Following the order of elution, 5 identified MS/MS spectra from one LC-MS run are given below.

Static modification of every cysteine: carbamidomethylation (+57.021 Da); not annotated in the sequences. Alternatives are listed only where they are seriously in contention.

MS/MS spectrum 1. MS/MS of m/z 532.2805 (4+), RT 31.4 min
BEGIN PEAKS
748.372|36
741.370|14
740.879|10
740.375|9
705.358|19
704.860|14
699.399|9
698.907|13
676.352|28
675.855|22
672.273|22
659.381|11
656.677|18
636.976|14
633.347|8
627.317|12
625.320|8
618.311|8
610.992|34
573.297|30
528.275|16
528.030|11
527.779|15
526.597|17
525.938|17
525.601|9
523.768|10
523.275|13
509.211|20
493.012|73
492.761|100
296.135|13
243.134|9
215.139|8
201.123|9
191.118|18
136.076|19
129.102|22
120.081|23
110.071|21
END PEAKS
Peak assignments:
m/z 110.07: H immonium
m/z 136.08: Y immonium
m/z 296.14: b3
m/z 492.76: y17++++
m/z 493.01: y17++++ 13C
m/z 509.21: y4
m/z 527.78: precursor-H2O++++
m/z 528.03: precursor-H2O++++ 13C
m/z 573.30: y15+++
m/z 610.99: y16+++
m/z 656.68: y17+++
m/z 659.38: b13++
m/z 672.27: y5
Top hit: SAHLAGLLLRSPTHYSSCR [0.90]
Theoretical neutral mass: 2125.0851 Da

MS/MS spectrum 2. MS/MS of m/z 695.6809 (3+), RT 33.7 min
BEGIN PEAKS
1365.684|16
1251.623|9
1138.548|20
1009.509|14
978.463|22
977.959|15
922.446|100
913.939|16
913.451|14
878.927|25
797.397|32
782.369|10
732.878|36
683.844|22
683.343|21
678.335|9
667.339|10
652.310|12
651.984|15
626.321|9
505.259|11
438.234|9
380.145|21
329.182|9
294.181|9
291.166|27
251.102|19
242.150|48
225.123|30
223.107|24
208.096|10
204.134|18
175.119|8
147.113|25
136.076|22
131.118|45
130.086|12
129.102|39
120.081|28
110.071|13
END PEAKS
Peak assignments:
m/z 120.08: F immonium
m/z 129.10: y1-H2O
m/z 130.09: y1-NH3
m/z 136.08: Y immonium
m/z 147.11: y1
m/z 204.13: y2
m/z 223.11: int(SY-CO)
m/z 225.12: b2-NH3
m/z 242.15: b2
m/z 251.10: int(SY)
m/z 291.17: y3
m/z 329.18: b3
m/z 380.15: int(SYE)
m/z 438.23: y4
m/z 505.26: y10++
m/z 626.32: y12++
m/z 667.34: y7
m/z 683.34: y13++
m/z 683.84: y13++ 13C
m/z 732.88: y14++
m/z 782.37: y8
m/z 797.40: y15++
m/z 878.93: y16++
m/z 913.94: y17-NH3++
m/z 922.45: y17++
m/z 977.96: y18-NH3++
m/z 978.46: y18-NH3++ 13C
m/z 1009.51: y10
m/z 1138.55: y11
m/z 1251.62: y12
m/z 1365.68: y13
Top hit: LQSYEVNIEARDAGTFSGK [0.99]
Theoretical neutral mass: 2084.0174 Da

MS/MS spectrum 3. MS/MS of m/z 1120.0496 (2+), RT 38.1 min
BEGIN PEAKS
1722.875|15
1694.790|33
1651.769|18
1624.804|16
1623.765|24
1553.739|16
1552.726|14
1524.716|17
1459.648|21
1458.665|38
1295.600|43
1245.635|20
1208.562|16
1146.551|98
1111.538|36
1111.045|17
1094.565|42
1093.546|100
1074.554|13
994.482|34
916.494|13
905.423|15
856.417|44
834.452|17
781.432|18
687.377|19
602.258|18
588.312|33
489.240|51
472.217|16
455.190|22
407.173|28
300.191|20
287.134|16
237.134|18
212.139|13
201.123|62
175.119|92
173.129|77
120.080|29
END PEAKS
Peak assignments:
m/z 120.08: F immonium
m/z 173.13: a2
m/z 175.12: y1
m/z 201.12: b2
m/z 287.13: y2-NH3
m/z 300.19: b3
m/z 407.17: int(VCF)
m/z 472.22: y4-NH3
m/z 489.24: y4
m/z 588.31: y5
m/z 687.38: y6
m/z 781.43: b7
m/z 834.45: y7
m/z 856.42: y14++
m/z 994.48: y8
m/z 1093.55: y9
m/z 1111.05: precursor-H2O++
m/z 1111.54: precursor-NH3++
m/z 1146.55: b10
m/z 1208.56: y10
m/z 1245.64: b11
m/z 1295.60: y11
m/z 1458.67: y12
m/z 1524.72: a13
m/z 1552.73: b13
m/z 1553.74: b13 13C
m/z 1651.77: b14
m/z 1694.79: y14-NH3
Top hit: SLVNNPRYSDVCFVVGQER [0.99]
Theoretical neutral mass: 2238.0852 Da

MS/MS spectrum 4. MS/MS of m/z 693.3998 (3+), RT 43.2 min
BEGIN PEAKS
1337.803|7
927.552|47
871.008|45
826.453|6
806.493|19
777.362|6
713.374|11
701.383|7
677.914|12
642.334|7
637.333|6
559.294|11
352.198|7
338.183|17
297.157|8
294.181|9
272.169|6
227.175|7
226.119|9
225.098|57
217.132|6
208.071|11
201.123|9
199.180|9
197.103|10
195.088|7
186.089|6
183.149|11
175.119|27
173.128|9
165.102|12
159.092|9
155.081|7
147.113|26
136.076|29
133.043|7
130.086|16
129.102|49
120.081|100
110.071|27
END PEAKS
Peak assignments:
m/z 110.07: H immonium
m/z 173.13: int(SL-CO)
m/z 175.12: y1
m/z 197.10: a2
m/z 201.12: int(SL)
m/z 225.10: b2
m/z 226.12: int(PQ)
m/z 272.17: y2
m/z 297.16: int(PQA)
m/z 338.18: b3
m/z 352.20: y3-NH3
m/z 677.91: y12++
m/z 806.49: y15++
m/z 871.01: y16++
m/z 927.55: y17++
m/z 1337.80: y12-NH3
Top hit: SHLEGSLPQALPRLPLPPR [0.90]
Theoretical neutral mass: 2077.1796 Da

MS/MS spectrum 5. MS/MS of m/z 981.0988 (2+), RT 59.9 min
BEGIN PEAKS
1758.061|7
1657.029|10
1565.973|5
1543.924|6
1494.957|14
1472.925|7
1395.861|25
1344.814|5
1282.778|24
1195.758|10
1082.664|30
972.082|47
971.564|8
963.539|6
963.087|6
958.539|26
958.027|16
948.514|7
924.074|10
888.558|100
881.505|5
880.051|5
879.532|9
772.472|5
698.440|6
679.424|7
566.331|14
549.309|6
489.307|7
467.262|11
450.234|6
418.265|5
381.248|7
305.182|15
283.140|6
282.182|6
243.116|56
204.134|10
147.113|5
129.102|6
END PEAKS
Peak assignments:
m/z 129.10: y1-H2O
m/z 147.11: y1
m/z 204.13: y2
m/z 282.18: int(APL)
m/z 283.14: b3
m/z 305.18: y3
m/z 381.25: int(PLAV)
m/z 418.27: y4
m/z 450.23: b5-NH3
m/z 467.26: b5
m/z 489.31: y5
m/z 549.31: b6-NH3
m/z 566.33: b6
m/z 679.42: b7
m/z 698.44: y13++
m/z 772.47: b15++
m/z 879.53: b9
m/z 880.05: y17-NH3++
m/z 888.56: y17++
m/z 924.07: y18++
m/z 972.08: precursor-H2O++
m/z 1082.66: y10
m/z 1195.76: y11
m/z 1282.78: y12
m/z 1344.81: b13
m/z 1395.86: y13
m/z 1494.96: y14
m/z 1543.92: b15
m/z 1565.97: y15
m/z 1657.03: b16
m/z 1758.06: b17
Top hit: NAPLAVLSIPRVLQALTGK [0.99]
Theoretical neutral mass: 1960.1833 Da

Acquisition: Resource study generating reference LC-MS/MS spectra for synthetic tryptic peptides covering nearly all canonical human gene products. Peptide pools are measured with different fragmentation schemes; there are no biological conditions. Sample conditions: run type: standard. Precursor fragmentation: HCD. The sample consists of synthetic peptides.